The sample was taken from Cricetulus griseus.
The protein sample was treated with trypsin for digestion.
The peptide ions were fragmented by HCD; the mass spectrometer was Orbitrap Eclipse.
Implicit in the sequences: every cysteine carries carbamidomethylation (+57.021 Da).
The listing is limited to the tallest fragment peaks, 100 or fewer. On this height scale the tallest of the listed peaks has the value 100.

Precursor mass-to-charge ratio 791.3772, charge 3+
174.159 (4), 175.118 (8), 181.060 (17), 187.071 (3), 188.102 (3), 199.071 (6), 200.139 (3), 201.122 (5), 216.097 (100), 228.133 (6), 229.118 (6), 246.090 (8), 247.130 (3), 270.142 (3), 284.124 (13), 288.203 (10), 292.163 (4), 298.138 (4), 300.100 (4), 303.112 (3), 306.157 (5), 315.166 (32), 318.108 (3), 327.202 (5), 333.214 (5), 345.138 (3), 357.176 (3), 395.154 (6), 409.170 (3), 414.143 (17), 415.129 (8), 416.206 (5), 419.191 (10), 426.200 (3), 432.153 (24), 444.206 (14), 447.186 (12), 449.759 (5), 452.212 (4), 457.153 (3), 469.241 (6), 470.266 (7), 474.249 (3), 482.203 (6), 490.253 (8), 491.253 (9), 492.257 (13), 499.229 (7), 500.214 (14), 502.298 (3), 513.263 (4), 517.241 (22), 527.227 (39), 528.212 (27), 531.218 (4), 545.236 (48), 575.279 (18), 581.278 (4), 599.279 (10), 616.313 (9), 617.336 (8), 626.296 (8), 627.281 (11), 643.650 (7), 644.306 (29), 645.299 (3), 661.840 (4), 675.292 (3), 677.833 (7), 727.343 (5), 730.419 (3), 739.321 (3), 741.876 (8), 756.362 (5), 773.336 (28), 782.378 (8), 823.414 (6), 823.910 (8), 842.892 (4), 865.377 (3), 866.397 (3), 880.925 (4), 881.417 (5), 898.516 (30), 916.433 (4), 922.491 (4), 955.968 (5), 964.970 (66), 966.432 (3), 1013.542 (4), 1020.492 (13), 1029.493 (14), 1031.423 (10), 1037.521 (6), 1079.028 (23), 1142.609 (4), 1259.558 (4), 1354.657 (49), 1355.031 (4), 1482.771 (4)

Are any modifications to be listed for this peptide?
Negative.

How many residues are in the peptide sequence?
Its length is 21 residues.

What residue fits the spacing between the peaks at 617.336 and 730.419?
Between the peaks lies a gap of 113.083, matching leucine or isoleucine (L/I), for which the residue mass is 113.084.

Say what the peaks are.
| m/z | ion |
|---|---|
| 333.214 | y3 +SVK |
| 470.266 | y4 +H |
| 617.336 | y5 +F |
| 730.419 | y6 +L |
| 898.516 | y8 +PA |
| 449.759 | y8++ |
| 1013.542 | y9 +D |
| 1354.657 | y12 +PDE |
| 677.833 | y12++ |
| 1482.771 | y13 +K |
| 741.876 | y13++ |
| 823.414 | y14++ +Y |
| 880.925 | y15++ +D |
| 916.433 | y16++ +A |
| 964.970 | y17++ +P |
| 1029.493 | y18++ +E |
| 1079.028 | y19++ +V |
| 216.097 | b2 +SQ |
| 315.166 | b3 +V |
| 444.206 | b4 +E |
| 955.968 | y17-H2O++ |
| 1020.492 | y18-H2O++ |
| 199.071 | b2-NH3 |
| 298.138 | b3-NH3 |
| 426.200 | b4-H2O |
| 188.102 | a2 |
| 187.071 | internal-AD |
| 200.139 | internal-QV-CO |
| 201.122 | internal-VE-CO |
| 228.133 | internal-QV |
| 229.118 | internal-VE |
| 284.124 | internal-PAD |
| 292.163 | internal-YK |
| 357.176 | internal-QVE |
| 447.186 | internal-PADY |
| 457.153 | internal-PDED |
| 575.279 | internal-PADYK |
| 823.910 | y14++ iso1 |

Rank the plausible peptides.
  SQVEPADYKPDEDPALFHSVK: 99%

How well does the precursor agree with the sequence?
The theoretical m/z is 791.3850, which gives an error of -9.9 ppm.

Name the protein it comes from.
Putative tumor suppressor protein MN1-like protein (H671_4g13438, A0A061I4S4), residues 81 to 101; the same sequence is also encoded elsewhere (other genes: 1).

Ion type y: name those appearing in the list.
y3, y4, y5, y6, y8, y9, y12, y13, y14, y15, y16, y17, y18 and y19.